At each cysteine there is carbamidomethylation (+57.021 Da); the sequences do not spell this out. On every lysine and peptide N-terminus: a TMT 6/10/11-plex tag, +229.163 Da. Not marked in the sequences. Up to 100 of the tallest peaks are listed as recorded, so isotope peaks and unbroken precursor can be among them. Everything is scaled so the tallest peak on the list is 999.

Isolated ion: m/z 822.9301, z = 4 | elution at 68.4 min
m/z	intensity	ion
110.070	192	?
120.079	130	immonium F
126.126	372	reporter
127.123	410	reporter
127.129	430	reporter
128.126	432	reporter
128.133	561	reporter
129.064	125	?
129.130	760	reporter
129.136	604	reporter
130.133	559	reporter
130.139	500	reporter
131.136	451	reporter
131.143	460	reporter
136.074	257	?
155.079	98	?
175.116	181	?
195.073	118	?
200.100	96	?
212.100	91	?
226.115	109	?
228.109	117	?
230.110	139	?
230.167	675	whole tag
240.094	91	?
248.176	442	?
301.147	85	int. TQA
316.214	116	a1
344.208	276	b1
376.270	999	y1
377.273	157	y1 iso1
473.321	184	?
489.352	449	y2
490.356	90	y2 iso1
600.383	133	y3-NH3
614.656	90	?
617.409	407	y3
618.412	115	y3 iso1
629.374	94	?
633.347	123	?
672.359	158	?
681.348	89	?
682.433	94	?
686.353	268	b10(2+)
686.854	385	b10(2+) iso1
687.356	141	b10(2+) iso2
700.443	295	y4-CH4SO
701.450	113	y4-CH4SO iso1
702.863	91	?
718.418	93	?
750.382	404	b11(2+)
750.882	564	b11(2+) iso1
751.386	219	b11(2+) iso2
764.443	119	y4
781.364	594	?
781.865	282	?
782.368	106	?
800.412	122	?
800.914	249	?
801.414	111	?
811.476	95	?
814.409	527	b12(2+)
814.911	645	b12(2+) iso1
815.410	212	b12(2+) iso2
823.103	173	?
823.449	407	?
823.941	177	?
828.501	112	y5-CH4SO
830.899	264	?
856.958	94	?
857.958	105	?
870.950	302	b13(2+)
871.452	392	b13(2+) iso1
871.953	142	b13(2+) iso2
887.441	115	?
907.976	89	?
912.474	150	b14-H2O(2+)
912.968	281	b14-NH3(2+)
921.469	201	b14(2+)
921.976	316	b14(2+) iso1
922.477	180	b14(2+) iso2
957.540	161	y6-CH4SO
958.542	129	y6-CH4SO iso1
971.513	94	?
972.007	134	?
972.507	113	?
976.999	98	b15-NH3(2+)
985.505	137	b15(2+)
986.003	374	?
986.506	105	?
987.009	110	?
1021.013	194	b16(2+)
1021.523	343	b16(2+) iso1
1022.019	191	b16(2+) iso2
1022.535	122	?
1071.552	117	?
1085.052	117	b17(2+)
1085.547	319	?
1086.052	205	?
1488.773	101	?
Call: NPSTNFREPVQQLTQAQVEQM(ox)QLK
Probability: 99%
Mods: oxidation on M21
Calculated mass: 3287.7338 Da
Error: -12.9 ppm
Matched intensity: 68%
Bond coverage: 13 of 23
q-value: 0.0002
Neutral mass: 3287.691 Da

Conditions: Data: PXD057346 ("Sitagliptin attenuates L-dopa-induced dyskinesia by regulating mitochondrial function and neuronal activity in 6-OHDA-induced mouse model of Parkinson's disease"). The analysed material came from Mus musculus. The study tests whether sitagliptin, an antidiabetic drug, reduces L-dopa-induced dyskinesia in a mouse model of Parkinson's disease made by unilateral 6-OHDA lesion. Lesioned mice received L-dopa with vehicle or with sitagliptin for 11 days, and striatal proteomes were compared by TMT 11-plex labelling with high-pH fractionation. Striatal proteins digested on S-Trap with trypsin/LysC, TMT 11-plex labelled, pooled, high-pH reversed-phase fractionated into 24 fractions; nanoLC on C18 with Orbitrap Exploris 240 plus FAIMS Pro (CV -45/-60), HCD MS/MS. Sample conditions: run type: fraction series; material: striatum; mixed conditions: vehicle + L-dopa and sitagliptin + L-dopa; fraction: fraction 07. Digested with trypsin. Mass spectrometer: Orbitrap Exploris 240. Fragmentation method: HCD.